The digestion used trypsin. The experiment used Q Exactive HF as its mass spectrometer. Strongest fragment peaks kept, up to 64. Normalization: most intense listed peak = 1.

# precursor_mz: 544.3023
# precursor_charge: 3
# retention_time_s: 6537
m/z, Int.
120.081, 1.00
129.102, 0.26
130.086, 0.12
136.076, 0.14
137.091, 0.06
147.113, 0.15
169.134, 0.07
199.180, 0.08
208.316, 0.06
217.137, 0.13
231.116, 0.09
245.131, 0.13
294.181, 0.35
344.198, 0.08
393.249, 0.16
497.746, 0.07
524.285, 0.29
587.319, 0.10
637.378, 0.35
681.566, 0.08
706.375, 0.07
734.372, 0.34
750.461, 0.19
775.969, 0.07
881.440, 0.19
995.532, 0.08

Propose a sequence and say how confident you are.
KIDFTEFLLMVFK, probability 99%

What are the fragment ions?
- 147.11: y1
- 294.18: y2
- 393.25: y3
- 524.29: y4
- 637.38: y5
- 750.46: y6
- 734.37: b6
- 881.44: b7
- 129.10: y1-H2O
- 130.09: y1-NH3
- 587.32: b5-H2O
- 706.38: a6
- 217.14: int. LM-CO
- 231.12: int. MV
- 245.13: int. LM
- 344.20: int. LMV
- 120.08: immonium F

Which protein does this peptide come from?
Filaggrin (FLG, P20930), residues 68 to 80.

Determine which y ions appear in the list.
y1, y2, y3, y4, y5 and y6.

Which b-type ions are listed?
b6 and b7.

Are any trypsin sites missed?
The peptide has 1, after K1.